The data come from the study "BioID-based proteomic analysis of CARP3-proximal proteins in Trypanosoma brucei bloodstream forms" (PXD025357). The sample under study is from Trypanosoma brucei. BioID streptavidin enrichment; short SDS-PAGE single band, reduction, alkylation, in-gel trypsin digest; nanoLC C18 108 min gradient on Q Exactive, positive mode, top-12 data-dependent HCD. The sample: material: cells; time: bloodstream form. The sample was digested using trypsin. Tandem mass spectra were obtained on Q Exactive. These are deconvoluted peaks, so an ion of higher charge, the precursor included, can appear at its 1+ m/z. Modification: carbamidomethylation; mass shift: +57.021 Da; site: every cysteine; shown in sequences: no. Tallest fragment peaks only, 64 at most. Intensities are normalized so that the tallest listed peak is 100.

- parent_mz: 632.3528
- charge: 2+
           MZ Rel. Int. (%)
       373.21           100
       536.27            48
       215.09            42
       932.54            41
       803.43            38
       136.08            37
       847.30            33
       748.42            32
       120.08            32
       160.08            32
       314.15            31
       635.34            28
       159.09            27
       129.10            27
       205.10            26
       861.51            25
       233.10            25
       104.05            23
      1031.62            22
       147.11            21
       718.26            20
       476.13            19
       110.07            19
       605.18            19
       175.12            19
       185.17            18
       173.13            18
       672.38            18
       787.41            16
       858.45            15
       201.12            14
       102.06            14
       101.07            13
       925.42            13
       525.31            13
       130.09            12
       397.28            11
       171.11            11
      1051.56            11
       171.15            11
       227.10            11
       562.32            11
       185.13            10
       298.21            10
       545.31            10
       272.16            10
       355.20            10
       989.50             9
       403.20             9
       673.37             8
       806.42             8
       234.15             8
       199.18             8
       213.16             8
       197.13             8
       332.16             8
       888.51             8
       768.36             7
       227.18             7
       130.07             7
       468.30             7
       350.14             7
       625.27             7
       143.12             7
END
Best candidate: MTVALLVYPEK
Confidence: confident, 99%
Elemental formula: C59H98N12O16S | Explained intensity: 60% | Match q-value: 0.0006 | Taxon: Trypanosoma brucei | Order taken from the database: M1-T2, P9-E10
What each peak is: imm E (102.06) | imm M (104.05) | y(1)-H2O (129.10) | y(1)-NH3 (130.09) | imm Y (136.08) | internal VA-CO (143.12) | y(1) (147.11) | internal VA (171.11) | internal TV-CO (173.13) | internal AL (185.13) | internal LV-CO (185.17) | internal LL-CO (199.18) | internal TV (201.12) | a(2) (205.10) | internal LV (213.16) | b(2)-H2O (215.09) | internal PE (227.10) | internal LL (227.18) | b(2) (233.10) | internal TVA (272.16) | internal ALL (298.21) | b(3)-H2O (314.15) | b(3) (332.16) | y(3)-H2O (355.20) | y(3) (373.21) | internal VALL (397.28) | b(4) (403.20) | y(4) (536.27) | y(5) (635.34) | y(6) (748.42) | y(7) (861.51) | y(8) (932.54) | y(9) (1031.62)